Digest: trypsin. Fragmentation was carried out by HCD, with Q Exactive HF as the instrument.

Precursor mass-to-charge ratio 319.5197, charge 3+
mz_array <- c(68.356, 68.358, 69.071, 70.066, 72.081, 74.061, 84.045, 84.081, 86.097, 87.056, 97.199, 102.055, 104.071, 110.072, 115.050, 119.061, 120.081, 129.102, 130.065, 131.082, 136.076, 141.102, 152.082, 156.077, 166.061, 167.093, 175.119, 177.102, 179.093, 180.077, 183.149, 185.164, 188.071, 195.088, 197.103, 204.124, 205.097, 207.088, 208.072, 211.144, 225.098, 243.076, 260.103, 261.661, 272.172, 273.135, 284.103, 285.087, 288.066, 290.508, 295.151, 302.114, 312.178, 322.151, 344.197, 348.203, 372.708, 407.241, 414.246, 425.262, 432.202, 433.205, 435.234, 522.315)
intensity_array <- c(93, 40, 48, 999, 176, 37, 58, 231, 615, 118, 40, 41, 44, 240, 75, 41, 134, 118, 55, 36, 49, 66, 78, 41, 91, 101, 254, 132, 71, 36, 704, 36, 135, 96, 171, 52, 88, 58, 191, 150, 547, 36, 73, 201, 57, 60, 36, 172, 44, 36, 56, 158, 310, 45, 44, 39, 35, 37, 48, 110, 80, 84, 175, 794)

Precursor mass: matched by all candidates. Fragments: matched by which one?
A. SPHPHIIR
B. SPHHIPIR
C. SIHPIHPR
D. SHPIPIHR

The answer is D. b and y ions with a match: 2 for A, 2 for B, 5 for C and 8 for D.

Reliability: almost certain
Assigned peaks: 70.07 is imm(P) | 522.32 is y4+ | 183.15 is int PI-CO | 86.10 is imm(L/I) | 225.10 is b2+ | 312.18 is y2+ | 175.12 is y1+ | 110.07 is imm(H) | 261.66 is y4++ | 435.23 is b4+ | 197.10 is a2+ | 211.14 is int PI | 425.26 is y3+ | 207.09 is b2-H2O+ | 295.15 is y2-NH3+ | 322.15 is b3+ | 348.20 is int HPI | 407.24 is a4+ | 290.51 is y7+++